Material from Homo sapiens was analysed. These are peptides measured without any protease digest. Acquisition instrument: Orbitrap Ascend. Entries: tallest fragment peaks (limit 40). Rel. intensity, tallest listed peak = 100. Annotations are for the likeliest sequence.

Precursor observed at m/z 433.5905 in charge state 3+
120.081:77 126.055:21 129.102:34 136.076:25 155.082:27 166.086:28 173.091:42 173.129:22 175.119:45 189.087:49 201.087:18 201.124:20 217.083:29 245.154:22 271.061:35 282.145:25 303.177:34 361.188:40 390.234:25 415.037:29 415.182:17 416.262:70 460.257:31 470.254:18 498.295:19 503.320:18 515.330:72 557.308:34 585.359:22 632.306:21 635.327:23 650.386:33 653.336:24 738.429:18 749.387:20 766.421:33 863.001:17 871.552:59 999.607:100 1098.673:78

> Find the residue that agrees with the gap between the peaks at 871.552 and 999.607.
The separation is 128.055, consistent with glutamine (Q) at residue mass 128.059.

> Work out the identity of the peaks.
  175.119 y1 +R
  303.177 y2 +Q
  416.262 y3 +L
  515.330 y4 +V
  871.552 y7 +RSL
  999.607 y8 +Q
  1098.673 y9 +V
  585.359 y10^2+ +A
  201.087 b2 +EA
  282.145 b3-H2O
  653.336 b6-H2O
  766.421 b7-H2O
  173.091 a2
  173.129 SL-CO internal
  201.124 SL internal

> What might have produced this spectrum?
  EAVQRSLVLQR [99%]

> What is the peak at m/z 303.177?
mz=303.177; ion=y2; description=the last 2 residues (QR), charge 1+

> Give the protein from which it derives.
Ubiquitin-like modifier-activating enzyme 1 (UBA1, P22314), residues 689 to 699.

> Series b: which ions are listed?
b2.

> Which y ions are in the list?
y1, y2, y3, y4, y7, y8, y9 and y10.